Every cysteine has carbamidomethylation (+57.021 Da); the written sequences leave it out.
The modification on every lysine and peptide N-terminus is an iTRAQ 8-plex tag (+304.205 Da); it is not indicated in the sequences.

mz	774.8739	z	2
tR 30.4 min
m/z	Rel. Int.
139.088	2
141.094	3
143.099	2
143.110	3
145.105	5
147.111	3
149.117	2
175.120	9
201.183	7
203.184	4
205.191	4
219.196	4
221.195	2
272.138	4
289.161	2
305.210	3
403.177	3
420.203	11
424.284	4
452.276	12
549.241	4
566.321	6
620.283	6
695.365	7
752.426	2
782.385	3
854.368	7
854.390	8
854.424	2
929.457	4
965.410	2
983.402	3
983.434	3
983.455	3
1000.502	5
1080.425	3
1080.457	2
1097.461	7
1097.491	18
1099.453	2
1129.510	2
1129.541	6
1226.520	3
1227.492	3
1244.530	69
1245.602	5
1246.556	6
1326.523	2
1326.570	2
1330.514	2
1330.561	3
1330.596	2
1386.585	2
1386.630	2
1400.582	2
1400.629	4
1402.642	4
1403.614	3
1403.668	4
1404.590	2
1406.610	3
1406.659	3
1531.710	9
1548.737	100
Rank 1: FNESFAEMNR
Certainty: very high, 99%
Next best: -
Molecular formula: C60[13C]7H101N18[15N]O21S | Calculated monoisotopic mass: 1547.7345 Da | Cleavages seen: 9 of 9 | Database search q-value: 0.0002 | From protein: Cytochrome c oxidase subunit 4 (COX4I1, A0ABI7WGZ5) | Protein positions: 95-104 | Organism: Felis catus
Labelled peaks: y1 = 175.12, y2-NH3 = 272.14, y2 = 289.16, intact tag = 305.21, y3-NH3 = 403.18, y3 = 420.20, a1 = 424.28, b1 = 452.28, y4 = 549.24, b2 = 566.32, y5 = 620.28, b3 = 695.37, b4 = 782.39, y7 = 854.39, b5 = 929.46, y8-H2O = 965.41, y8 = 983.43, b6 = 1000.50, y9-NH3 = 1080.46, y9 = 1097.46, b7 = 1129.54, precursor = 1548.74

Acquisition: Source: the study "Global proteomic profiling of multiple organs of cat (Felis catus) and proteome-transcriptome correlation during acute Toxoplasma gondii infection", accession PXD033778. The biological source of the sample is Felis catus. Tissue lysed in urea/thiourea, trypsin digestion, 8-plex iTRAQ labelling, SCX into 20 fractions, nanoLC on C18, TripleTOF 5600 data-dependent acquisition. Sample conditions: time: 7 days post-infection. Peptides were generated by digestion with trypsin. Instrument of acquisition: TripleTOF 5600.